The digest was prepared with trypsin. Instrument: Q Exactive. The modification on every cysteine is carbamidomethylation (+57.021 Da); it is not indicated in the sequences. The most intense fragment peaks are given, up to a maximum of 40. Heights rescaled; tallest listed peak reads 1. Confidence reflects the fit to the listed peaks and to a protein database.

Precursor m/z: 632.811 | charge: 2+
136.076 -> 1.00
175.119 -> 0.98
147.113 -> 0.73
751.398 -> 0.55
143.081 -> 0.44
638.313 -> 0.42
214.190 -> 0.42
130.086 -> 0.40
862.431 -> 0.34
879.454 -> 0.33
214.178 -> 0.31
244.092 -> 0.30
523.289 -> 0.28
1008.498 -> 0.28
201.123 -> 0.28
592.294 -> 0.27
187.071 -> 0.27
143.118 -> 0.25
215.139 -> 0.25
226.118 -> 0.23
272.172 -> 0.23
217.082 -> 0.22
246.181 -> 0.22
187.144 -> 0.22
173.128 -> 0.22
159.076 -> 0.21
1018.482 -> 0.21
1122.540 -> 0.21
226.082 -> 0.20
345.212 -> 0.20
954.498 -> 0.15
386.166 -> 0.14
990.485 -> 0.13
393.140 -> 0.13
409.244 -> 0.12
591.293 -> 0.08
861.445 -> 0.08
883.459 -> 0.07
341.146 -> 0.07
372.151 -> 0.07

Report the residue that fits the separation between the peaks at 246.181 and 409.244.
The observed gap, 163.063, agrees with the residue mass of tyrosine (Y), 163.063.

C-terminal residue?
Residue: lysine (K).

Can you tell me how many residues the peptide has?
A total of 11 residues.

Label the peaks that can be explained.
136.076 = Y immonium | 147.113 = y1 | 751.398 = y6 | 143.081 = b2 | 638.313 = y5 | 130.086 = y1-NH3 | 862.431 = y7-NH3 | 879.454 = y7 | 244.092 = internal NE | 523.289 = y4 | 1008.498 = y8 | 246.181 = y2 | 1122.540 = y9 | 226.082 = internal NE-H2O | 386.166 = b4 | 990.485 = y8-H2O | 393.140 = internal DNY | 409.244 = y3 | 861.445 = y7-H2O | 372.151 = internal NEQ

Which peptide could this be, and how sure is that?
1. AANEQLDNYVK (99%)

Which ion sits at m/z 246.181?
The ion at m/z 246.181 is y2, corresponding to the last 2 residues (VK), charge 1+.